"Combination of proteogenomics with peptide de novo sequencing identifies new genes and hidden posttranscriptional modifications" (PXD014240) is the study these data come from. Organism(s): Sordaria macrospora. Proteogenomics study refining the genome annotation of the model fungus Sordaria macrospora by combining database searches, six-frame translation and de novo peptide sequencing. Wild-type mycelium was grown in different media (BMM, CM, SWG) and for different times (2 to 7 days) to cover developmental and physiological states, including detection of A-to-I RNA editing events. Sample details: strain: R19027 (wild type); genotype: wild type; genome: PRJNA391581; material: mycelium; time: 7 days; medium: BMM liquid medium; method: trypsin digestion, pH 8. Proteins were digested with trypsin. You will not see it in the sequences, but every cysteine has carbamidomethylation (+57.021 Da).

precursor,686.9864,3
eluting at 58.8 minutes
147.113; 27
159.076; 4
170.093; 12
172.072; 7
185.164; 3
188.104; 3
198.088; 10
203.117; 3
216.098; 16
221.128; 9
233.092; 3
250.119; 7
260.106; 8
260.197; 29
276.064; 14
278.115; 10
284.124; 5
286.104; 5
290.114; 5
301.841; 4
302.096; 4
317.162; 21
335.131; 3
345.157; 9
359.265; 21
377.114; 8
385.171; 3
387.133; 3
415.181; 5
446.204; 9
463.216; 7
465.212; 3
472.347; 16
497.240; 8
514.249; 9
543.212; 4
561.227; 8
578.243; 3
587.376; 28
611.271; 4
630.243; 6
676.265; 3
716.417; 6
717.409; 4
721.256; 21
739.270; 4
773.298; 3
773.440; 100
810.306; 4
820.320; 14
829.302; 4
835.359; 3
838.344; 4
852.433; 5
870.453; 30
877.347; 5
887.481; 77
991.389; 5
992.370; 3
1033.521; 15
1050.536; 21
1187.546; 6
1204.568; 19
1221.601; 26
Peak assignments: 147.113: y1+, 260.197: y2+, 359.265: y3+, 472.347: y4+, 587.376: y5+, 716.417: y6+, 773.440: y7+, 887.481: y8+, 1050.536: y9+, 1221.601: y11+, 216.098: b3+, 739.270: b7+, 838.344: b8+, 870.453: y8-NH3+, 1033.521: y9-NH3+, 198.088: b3-H2O+, 345.157: b4-H2O+, 446.204: b5-H2O+, 561.227: b6-H2O+, 721.256: b7-H2O+, 820.320: b8-H2O+, 877.347: b9-H2O+, 991.389: b10-H2O+, 992.370: b10-NH3+, 188.104: a3+, 159.076: int(GT), 172.072: int(GN), 250.119: int(NY-CO), 260.106: int(CV), 276.064: int(DC), 278.115: int(NY), 302.096: int(GED), 377.114: int(TDC), 415.181: int(GEDI)
Leading candidate: GGTFTDCVGNYNGEDIVIK [0.99]
PTMs: only the fixed ones
Formula: C88H135N23O32S
Protein: 5-oxoprolinase (SMACR_03136, A0A8S8ZXX1)
Protein positions: 17-35
Observed mass: 2057.937 Da
Residues whose order the peaks leave open: G1-T3, F4-C7, G9-N10